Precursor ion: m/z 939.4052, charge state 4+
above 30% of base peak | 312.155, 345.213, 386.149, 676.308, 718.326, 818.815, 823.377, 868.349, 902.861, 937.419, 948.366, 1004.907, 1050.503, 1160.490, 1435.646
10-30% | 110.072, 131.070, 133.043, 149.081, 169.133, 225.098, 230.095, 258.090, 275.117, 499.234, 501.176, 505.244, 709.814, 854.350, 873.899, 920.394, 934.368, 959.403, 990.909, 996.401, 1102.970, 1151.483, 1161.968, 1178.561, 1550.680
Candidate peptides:
1. HSC(cam)TC(cam)QEGYRGDGQVC(cam)LPVDPC(cam)QINFGNC(cam)PTK	high
Modified residues: carbamidomethylation on C3, carbamidomethylation on C5, carbamidomethylation on C16, carbamidomethylation on C22 and carbamidomethylation on C29 | Formula: C153H236N48O53S5 | Error: +1.8 ppm | Backbone bonds with an ion: 14 of 31 | Taxon: Homo sapiens | Precursor neutral mass: 3753.592 Da
Peak annotations:
y3	345.213
y4	505.244
y6	676.308
y7	823.377
y8	937.419
y9	1050.503
y10	1178.561
y12	1435.646
y12^2	718.326
y13	1550.680
y15^2	873.899
b2	225.098
b14^2	818.815
b15^2	868.349
b16^2	948.366
b17^2	1004.907
b19^2	1102.970
b20^2	1160.490
y8-NH3	920.394
y12-NH3^2	709.814
b17-NH3^2	996.401
b20-H2O^2	1151.483
internal PC(cam)-CO	230.095
internal PC(cam)	258.090
internal PVD	312.155
internal PC(cam)Q	386.149
internal PC(cam)QI	499.234
internal DPC(cam)Q	501.176
immonium H	110.072
immonium C(cam)	133.043

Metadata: Sample: Homo sapiens. Sample conditions: material: cultured cells incubated with human plasma; treatment: human plasma and biotin (TurboID proximity labeling); extract: streptavidin pull-down of biotinylated proteins. Proteolytic enzyme: trypsin. MS2 spectra: HCD, acquired on Q Exactive.